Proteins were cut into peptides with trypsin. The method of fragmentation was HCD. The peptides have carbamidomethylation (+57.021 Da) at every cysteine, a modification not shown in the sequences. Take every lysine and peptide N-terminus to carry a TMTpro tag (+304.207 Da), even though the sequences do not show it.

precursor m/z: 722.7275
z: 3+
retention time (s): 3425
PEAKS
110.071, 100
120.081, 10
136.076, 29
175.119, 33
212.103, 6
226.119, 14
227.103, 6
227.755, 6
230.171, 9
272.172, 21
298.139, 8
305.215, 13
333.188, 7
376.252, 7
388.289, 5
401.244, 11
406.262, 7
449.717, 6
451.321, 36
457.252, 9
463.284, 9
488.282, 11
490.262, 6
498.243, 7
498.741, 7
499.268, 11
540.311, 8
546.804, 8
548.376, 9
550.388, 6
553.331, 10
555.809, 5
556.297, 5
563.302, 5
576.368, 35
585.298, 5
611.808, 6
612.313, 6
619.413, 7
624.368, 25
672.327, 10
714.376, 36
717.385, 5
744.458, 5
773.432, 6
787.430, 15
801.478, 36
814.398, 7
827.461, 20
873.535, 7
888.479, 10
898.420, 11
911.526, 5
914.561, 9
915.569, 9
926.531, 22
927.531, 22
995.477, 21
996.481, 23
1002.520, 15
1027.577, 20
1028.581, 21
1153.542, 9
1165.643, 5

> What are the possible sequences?
ASLPAGLVGTPPESPSEPR (confidence 0.99)

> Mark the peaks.
b6	801.48
b3	576.37
y1	175.12
y9 isotope	996.48
y2	272.17
y9	995.48
int. PAG	226.12
tag ion	305.22
y8	898.42
y6	672.33
a3	548.38
b2	463.28
y11	1153.54
b7 isotope	915.57
b7	914.56
y9++ isotope	498.74
y9++	498.24
b1	376.25
y8++	449.72
b5	744.46
y5	585.30

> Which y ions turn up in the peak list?
y1, y2, y5, y6, y8, y9 and y11.

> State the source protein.
Paralemmin-3 (PALM3, A6NDB9), residues 142 to 160.